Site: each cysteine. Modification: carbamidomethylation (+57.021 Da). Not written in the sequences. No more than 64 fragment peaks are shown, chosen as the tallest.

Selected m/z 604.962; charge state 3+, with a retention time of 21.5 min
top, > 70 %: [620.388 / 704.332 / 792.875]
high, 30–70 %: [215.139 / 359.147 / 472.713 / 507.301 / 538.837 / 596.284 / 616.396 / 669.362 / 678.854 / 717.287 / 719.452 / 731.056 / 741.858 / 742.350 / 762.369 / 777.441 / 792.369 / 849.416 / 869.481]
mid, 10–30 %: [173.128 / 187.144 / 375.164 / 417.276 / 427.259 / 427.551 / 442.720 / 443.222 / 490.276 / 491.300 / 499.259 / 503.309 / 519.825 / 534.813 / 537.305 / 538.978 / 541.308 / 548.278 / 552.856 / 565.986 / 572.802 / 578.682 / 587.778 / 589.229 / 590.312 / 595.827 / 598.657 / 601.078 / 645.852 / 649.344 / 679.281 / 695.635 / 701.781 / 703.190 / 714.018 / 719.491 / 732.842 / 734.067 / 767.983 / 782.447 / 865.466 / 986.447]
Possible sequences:
#1 QAEMEGAVQSIQGELSK(+8) (65%)
Explained peaks:
541.308 y5
589.229 b5
669.362 y6
717.287 b7
782.447 y7
869.481 y8

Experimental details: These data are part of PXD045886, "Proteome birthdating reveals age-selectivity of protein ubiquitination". The sample analysed here came from Homo sapiens. Sample conditions: treatment: vehicle (DMSO). Enzyme used for proteolysis: trypsin. MS/MS on Orbitrap Fusion Lumos, fragmentation by HCD.